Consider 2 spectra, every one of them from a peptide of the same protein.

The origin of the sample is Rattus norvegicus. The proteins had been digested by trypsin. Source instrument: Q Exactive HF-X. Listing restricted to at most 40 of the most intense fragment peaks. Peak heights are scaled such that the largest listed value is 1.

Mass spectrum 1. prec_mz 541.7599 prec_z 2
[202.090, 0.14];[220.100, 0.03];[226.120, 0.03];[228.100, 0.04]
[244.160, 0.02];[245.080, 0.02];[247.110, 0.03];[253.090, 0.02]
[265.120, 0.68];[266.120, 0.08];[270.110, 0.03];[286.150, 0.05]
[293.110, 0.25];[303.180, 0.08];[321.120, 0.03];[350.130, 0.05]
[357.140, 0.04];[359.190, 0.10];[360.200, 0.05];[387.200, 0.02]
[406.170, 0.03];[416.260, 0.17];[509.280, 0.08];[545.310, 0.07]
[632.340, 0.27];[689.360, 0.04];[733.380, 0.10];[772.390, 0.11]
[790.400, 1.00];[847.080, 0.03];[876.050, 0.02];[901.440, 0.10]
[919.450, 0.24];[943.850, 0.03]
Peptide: YEGTSEIQR
ID confidence: 99%
Labelled peaks:
[202.090, 0.14] unknown;[220.100, 0.03] unknown;[226.120, 0.03] unknown;[228.100, 0.04] unknown
[244.160, 0.02] unknown;[245.080, 0.02] unknown;[247.110, 0.03] unknown;[253.090, 0.02] unknown
[265.120, 0.68] a(2);[266.120, 0.08] unknown;[270.110, 0.03] unknown;[286.150, 0.05] y(2)-NH3
[293.110, 0.25] b(2);[303.180, 0.08] y(2);[321.120, 0.03] unknown;[350.130, 0.05] b(3)
[357.140, 0.04] unknown;[359.190, 0.10] unknown;[360.200, 0.05] unknown;[387.200, 0.02] y(7)-NH3++
[406.170, 0.03] unknown;[416.260, 0.17] y(3);[509.280, 0.08] unknown;[545.310, 0.07] y(4)
[632.340, 0.27] y(5);[689.360, 0.04] unknown;[733.380, 0.10] y(6);[772.390, 0.11] y(7)-H2O
[790.400, 1.00] y(7);[847.080, 0.03] unknown;[876.050, 0.02] unknown;[901.440, 0.10] y(8)-H2O
[919.450, 0.24] y(8);[943.850, 0.03] unknown

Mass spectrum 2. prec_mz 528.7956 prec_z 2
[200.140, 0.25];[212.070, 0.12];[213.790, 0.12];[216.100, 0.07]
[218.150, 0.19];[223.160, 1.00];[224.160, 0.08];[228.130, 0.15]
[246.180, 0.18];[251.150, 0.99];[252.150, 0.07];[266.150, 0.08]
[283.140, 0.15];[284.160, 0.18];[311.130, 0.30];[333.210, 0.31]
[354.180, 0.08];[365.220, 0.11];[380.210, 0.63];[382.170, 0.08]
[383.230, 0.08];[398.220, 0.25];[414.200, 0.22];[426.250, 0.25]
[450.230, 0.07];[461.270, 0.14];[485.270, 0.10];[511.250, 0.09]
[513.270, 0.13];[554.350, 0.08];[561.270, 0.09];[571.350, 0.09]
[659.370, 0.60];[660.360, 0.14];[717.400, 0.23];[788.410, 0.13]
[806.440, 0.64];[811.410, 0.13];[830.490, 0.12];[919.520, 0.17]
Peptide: HLFPTSQVK
ID confidence: 99%
Labelled peaks:
[200.140, 0.25] unknown;[212.070, 0.12] unknown;[213.790, 0.12] unknown;[216.100, 0.07] unknown
[218.150, 0.19] unknown;[223.160, 1.00] unknown;[224.160, 0.08] unknown;[228.130, 0.15] unknown
[246.180, 0.18] y(2);[251.150, 0.99] b(2);[252.150, 0.07] unknown;[266.150, 0.08] unknown
[283.140, 0.15] unknown;[284.160, 0.18] unknown;[311.130, 0.30] unknown;[333.210, 0.31] unknown
[354.180, 0.08] unknown;[365.220, 0.11] unknown;[380.210, 0.63] b(3)-H2O;[382.170, 0.08] unknown
[383.230, 0.08] unknown;[398.220, 0.25] b(3);[414.200, 0.22] internal-PTSQ;[426.250, 0.25] unknown
[450.230, 0.07] unknown;[461.270, 0.14] y(4);[485.270, 0.10] unknown;[511.250, 0.09] unknown
[513.270, 0.13] unknown;[554.350, 0.08] unknown;[561.270, 0.09] unknown;[571.350, 0.09] unknown
[659.370, 0.60] y(6);[660.360, 0.14] unknown;[717.400, 0.23] unknown;[788.410, 0.13] unknown
[806.440, 0.64] y(7);[811.410, 0.13] b(7);[830.490, 0.12] unknown;[919.520, 0.17] y(8)

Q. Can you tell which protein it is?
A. Short-chain specific acyl-CoA dehydrogenase, mitochondrial (Acads, P15651).

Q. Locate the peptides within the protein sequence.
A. HLFPTSQVK (64-72), YEGTSEIQR (391-399).

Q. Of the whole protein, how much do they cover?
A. 4% of the sequence (18 out of 412 residues).